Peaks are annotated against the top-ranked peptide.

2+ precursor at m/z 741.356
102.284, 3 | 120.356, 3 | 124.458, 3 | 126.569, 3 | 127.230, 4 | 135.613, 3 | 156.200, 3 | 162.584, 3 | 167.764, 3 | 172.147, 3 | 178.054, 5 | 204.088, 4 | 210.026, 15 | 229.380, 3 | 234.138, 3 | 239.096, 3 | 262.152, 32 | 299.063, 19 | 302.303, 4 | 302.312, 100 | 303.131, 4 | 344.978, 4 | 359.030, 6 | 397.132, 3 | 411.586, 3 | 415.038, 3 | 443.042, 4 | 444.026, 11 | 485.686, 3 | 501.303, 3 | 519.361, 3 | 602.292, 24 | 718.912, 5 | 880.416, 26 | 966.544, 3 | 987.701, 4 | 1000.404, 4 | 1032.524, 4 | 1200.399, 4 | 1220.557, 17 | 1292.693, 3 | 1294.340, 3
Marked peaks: y2 262.152; y5 602.292; b8 880.416; b11 1220.557
Candidates:
1) EVPGPREDPQDSR | 60%
Observed mass: 1480.697 Da

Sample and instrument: The origin of the sample is Bos taurus. Protein digestion was performed with trypsin. The spectra were recorded on Q Exactive.